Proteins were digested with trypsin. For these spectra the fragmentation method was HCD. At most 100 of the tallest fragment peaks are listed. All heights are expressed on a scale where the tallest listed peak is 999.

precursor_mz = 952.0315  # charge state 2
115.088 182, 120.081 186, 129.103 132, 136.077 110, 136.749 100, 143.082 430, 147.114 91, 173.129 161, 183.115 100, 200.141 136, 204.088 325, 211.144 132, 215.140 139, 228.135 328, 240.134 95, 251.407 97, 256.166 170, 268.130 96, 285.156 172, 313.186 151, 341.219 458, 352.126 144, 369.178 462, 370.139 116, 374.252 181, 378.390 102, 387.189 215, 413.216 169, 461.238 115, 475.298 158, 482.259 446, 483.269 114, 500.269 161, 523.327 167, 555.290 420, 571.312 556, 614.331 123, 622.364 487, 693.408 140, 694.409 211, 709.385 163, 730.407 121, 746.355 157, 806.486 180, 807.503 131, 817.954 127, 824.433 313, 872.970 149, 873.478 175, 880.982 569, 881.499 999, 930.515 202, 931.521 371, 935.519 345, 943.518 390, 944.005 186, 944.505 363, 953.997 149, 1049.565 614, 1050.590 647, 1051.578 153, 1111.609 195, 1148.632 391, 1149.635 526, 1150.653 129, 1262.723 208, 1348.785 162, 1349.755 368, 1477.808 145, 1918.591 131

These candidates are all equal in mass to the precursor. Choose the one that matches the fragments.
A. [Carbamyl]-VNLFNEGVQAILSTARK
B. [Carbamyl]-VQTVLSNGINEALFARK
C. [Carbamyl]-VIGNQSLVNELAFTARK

[Carbamyl]-VIGNQSLVNELAFTARK (C).

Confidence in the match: 99%
Ion assignments:
115.088 → a1
120.081 → F immonium
129.103 → y1-H2O
143.082 → b1
147.114 → y1
256.166 → b2
285.156 → int IGN
313.186 → b3
374.252 → y3
413.216 → int IGNQ
461.238 → int ELAF
475.298 → y4
555.290 → b5
622.364 → y5
693.408 → y6
730.407 → y13-NH3²⁺
806.486 → y7
824.433 → y15²⁺
880.982 → y16²⁺
935.519 → y8
943.518 → p-NH3²⁺
1049.565 → y9
1148.632 → y10
1149.635 → y10 13C
1348.785 → y12